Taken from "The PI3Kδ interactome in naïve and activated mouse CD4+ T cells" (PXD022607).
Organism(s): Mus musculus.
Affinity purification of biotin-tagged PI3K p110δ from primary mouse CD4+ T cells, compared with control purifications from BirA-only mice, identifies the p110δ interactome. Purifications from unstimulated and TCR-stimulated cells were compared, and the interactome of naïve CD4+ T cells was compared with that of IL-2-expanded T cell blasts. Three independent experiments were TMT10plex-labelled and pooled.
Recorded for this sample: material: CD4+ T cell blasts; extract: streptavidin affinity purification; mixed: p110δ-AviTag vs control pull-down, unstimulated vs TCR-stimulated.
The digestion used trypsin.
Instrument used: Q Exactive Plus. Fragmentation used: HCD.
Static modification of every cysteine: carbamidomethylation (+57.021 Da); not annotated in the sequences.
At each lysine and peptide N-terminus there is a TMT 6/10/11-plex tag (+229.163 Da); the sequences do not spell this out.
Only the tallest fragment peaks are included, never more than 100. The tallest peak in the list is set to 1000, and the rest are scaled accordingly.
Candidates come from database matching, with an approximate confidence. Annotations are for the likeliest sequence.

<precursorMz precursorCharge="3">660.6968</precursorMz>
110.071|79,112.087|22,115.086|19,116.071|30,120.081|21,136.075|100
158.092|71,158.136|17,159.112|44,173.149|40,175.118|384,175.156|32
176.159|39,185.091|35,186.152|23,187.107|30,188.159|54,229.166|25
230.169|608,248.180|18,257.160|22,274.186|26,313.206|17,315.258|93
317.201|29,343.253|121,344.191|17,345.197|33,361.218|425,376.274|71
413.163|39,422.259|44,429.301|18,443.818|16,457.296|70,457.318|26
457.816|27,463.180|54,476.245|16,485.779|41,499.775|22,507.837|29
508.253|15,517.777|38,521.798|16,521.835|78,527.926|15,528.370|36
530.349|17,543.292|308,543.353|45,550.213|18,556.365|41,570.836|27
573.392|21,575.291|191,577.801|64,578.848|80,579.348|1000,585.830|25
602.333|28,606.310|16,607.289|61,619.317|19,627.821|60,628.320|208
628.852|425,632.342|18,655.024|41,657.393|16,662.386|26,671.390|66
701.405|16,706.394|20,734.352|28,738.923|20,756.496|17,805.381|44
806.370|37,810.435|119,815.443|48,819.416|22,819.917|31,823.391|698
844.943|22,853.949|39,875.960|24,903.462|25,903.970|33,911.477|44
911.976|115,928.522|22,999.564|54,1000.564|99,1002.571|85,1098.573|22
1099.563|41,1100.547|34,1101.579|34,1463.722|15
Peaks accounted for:
m/z 579.348: b6++
m/z 823.391: y7+
m/z 230.169: tag ion
m/z 361.218: y3+
m/z 175.118: y1+
m/z 343.253: b1+
m/z 810.435: b10++
m/z 136.075: Y immonium
m/z 315.258: a1+
m/z 521.835: b5++
m/z 158.092: y1-NH3+
m/z 457.296: b2+
m/z 671.390: b8++
m/z 463.180: internal DPSY
m/z 159.112: internal SV-CO
m/z 805.381: y7-H2O+
m/z 655.024: parent-NH3+++
m/z 556.365: b3+
m/z 853.949: b11++
m/z 806.370: y7-NH3+
m/z 528.370: a3+
m/z 185.091: internal PS
m/z 819.917: y12++ isotope
m/z 187.107: internal SV
m/z 602.333: internal KED
m/z 457.816: b4++ isotope
m/z 570.836: b6-NH3++
m/z 274.186: y2+
m/z 457.318: b4++
m/z 662.386: b8-H2O++
m/z 844.943: b11-H2O++
m/z 819.416: y12++
m/z 112.087: R-NH3 immonium
m/z 257.160: y2-NH3+
m/z 429.301: a2+
m/z 550.213: internal PSYDS
m/z 344.191: y3-NH3+
m/z 476.245: y4+
m/z 701.405: internal VKED
What it could be:
* LNVKEDPSYDSVR - 99%
Calculated monoisotopic mass: 1979.0730 Da
Mass error: -2.2 ppm
Explained intensity: 59%
Bonds covered: 11 of 12
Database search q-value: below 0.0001
Organism: Mus musculus
Residues the ladder does not order: P7-S8